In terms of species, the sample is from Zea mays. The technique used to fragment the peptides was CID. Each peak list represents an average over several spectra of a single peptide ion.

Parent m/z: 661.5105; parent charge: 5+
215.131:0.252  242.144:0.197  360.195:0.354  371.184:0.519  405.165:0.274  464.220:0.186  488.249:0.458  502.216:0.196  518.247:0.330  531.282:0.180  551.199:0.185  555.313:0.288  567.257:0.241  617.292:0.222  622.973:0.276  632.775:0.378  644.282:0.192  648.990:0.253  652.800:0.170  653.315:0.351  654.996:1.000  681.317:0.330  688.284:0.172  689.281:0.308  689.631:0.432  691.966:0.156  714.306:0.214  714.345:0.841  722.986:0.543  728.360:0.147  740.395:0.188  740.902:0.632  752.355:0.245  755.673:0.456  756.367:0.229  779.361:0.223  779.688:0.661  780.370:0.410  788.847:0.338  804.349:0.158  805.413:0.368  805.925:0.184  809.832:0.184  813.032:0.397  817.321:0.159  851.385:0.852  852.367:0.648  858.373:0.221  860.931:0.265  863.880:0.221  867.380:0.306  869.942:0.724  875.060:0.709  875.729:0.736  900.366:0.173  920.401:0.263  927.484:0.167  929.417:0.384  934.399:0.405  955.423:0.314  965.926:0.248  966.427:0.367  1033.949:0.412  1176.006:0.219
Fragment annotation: {"y3 +ANR": 360.195, "y4 +Q": 488.249, "y5 +E": 617.292, "y6 +P": 714.345, "y18^2": 1033.949, "y18^3": 689.631, "y20^3 +VV": 755.673, "y21^3 +A": 779.361, "y22^3 +T": 813.032, "y23^3 +D": 851.385, "y24^3 +A": 875.060, "y25^3 +Y": 929.417, "b2 +IQ": 242.144, "b3 +E": 371.184, "b4 +F": 518.247, "b5 +Y": 681.317, "b6 +A": 752.355, "b7 +D": 867.380, "y16-NH3^2": 900.366, "a5": 653.315, "internal-QEF": 405.165}
Interpretation: IQEFYADTAVVHLQAGHC[Carbamidomethyl]PHDEAPEQANR - probable, 90%
PTMs: carbamidomethylation on C18 | Calculated mass: 3302.5163 Da | Share of listed intensity explained: 38% | Bonds covered: 13 of 28